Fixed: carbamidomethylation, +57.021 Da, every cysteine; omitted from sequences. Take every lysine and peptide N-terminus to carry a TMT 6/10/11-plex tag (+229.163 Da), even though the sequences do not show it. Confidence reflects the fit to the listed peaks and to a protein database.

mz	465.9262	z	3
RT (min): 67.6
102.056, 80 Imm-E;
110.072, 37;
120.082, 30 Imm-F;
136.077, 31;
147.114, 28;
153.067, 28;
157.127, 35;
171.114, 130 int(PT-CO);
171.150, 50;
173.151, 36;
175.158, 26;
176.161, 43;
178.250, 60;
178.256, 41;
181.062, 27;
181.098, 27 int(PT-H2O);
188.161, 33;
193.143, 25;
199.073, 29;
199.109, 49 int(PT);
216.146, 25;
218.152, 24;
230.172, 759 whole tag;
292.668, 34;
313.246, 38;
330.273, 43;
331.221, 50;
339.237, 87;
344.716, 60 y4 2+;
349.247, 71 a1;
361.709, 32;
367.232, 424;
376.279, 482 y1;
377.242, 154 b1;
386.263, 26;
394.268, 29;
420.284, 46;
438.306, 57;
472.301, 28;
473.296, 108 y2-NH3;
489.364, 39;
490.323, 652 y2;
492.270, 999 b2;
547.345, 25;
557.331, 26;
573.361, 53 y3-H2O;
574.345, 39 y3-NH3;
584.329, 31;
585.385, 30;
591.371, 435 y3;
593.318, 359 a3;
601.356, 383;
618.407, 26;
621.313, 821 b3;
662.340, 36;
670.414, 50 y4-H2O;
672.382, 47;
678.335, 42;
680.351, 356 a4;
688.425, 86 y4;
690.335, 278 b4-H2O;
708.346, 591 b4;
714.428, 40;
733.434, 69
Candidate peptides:
1) FDESPTNK (confidence 99%)
Modified residues: only the fixed ones
Monoisotopic mass: 1394.7447 Da
Protein match: IMP dehydrogenase (Dhaf_3214, B8G1I1)
Species: Desulfitobacterium hafniense

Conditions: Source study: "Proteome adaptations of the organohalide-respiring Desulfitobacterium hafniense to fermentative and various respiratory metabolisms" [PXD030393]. organism=Desulfitobacterium hafniense DCB-2. Peptides were generated by digestion with trypsin. Setup: Orbitrap Fusion Lumos, HCD.